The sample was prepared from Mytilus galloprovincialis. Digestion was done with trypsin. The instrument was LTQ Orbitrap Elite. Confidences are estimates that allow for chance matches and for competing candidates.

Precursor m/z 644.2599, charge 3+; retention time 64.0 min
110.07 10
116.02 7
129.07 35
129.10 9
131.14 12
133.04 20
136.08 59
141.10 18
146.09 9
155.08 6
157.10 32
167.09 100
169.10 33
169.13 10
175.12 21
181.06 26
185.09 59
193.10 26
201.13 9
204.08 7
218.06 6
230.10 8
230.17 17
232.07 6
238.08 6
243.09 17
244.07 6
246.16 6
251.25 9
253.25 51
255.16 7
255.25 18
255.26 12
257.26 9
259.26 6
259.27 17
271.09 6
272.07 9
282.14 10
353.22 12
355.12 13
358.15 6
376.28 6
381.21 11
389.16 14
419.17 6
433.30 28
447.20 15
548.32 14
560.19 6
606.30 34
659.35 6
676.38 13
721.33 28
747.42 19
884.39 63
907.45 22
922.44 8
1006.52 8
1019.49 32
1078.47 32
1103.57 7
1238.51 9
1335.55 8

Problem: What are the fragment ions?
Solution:
175.12,y1 +R
246.16,y2 +A
606.30,y5 +TVC(cam)
721.33,y6 +D
884.39,y7 +Y
1078.47,y8 +H(cam)
1238.51,y9 +C(cam)
1335.55,y10 +P
389.16,y3-NH3
271.09,b2-H2O
272.07,b2-NH3
110.07,Imm-H
133.04,Imm-C(cam)
136.08,Imm-Y

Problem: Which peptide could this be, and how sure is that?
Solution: QC(cam)GYSPC(cam)H(cam)YDTVC(cam)AR [90%]

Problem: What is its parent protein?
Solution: NTR domain-containing protein (MGAL_10B092205A, A0A8B6BPL4), residues 173 to 187.

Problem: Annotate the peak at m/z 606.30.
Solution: Ion: y5. m/z: 606.30. Corresponds to the last 5 residues (TVCAR), charge 1+.

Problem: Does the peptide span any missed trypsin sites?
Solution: Missed cleavages: none.